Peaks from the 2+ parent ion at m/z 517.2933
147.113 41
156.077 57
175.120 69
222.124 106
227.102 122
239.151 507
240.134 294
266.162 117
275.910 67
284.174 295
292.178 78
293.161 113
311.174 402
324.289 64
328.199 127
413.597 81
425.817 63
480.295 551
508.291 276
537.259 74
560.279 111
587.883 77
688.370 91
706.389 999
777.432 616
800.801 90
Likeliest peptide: QKAPEPVHK
Probability: 99%
Monoisotopic mass: 1032.5716 Da | Error: +0.4 ppm | Cleavages seen: 5 of 8 | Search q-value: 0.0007 | Precursor neutral mass: 1032.572 Da | Residues whose order the peaks leave open: Q1-K2, P4-E5, P6-V7
Peak annotations:
147.113 y1
227.102 internal PE
239.151 b2-H2O
240.134 b2-NH3
266.162 y2-H2O
284.174 y2
311.174 b3-NH3
328.199 b3
480.295 y4
508.291 prec-H2O++
688.370 y6-H2O
706.389 y6
777.432 y7

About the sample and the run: The biological source of the sample is Arabidopsis thaliana. Proteins were cut into peptides with trypsin.